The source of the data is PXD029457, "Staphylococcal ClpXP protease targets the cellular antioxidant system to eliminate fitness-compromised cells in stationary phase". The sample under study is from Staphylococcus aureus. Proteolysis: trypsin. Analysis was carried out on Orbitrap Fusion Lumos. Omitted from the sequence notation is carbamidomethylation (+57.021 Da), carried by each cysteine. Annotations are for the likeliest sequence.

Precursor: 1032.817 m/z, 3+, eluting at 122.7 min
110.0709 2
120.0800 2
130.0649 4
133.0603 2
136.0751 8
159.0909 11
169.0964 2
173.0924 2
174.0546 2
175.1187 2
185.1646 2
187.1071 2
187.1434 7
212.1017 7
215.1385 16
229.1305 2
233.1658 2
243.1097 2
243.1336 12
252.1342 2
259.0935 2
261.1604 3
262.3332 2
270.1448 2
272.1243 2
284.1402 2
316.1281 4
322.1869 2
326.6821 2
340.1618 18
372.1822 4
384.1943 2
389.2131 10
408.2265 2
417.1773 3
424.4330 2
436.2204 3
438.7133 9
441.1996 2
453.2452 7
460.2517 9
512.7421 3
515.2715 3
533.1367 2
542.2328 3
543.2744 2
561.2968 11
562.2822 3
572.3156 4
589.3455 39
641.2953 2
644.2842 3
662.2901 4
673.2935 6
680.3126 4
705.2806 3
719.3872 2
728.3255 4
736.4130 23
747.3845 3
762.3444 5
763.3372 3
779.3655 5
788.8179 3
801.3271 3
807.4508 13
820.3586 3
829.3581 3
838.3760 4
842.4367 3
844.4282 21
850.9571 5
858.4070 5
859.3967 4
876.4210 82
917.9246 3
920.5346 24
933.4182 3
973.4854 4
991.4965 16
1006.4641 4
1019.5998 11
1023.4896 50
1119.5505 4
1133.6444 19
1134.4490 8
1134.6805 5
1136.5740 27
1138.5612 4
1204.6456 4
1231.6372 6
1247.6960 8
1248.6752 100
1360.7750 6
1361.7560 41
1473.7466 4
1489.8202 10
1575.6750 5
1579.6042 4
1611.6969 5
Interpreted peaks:
389.2131 → y4
460.2517 → y5
561.2968 → y6
779.3655 → y7
876.4210 → y8
438.7133 → y8^2
1023.4896 → y9
1136.5740 → y10
243.1336 → b2
372.1822 → b3
187.1071 → y2-NH3
762.3444 → y7-NH3
858.4070 → y8-H2O
859.3967 → y8-NH3
1006.4641 → y9-NH3
1119.5505 → y10-NH3
441.1996 → b4-H2O
933.4182 → b8-CH4SO
829.3581 → b14-H2O^2
215.1385 → a2
243.1097 → internal GQG
417.1773 → internal PW[Dioxidation]T
673.2935 → internal PW[Dioxidation]TAGQ
728.3255 → internal PDLDTW
110.0709 → Imm-H
120.0800 → Imm-F
136.0751 → Imm-Y
159.0909 → Imm-W
Top hit: IEESDM[Oxidation]YLHPDLDTWVIFPW[Dioxidation]TAGQGK, less likely, 25% / IEESDMYLHPDLDTW[Oxidation]VIFPW[Dioxidation]TAGQGK, less likely, 10% / other, more likely than not, 65%
The site of the modification is ambiguous.